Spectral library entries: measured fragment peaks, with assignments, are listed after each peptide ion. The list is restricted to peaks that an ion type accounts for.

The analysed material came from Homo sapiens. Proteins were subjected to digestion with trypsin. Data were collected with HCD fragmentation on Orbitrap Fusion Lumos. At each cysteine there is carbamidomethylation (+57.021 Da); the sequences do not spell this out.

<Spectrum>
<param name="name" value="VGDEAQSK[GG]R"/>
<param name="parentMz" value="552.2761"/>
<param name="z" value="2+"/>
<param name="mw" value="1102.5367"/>
<masses>401.168 504.286 543.759 632.350 703.385 947.460 1004.478</masses>
<heights>38 88 39 99 100 44 59</heights>
<label>"b4" "y3" "precursor-NH3^2+" "y4" "y5" "y7" "y8"</label>
</Spectrum>
Confidence: 0.99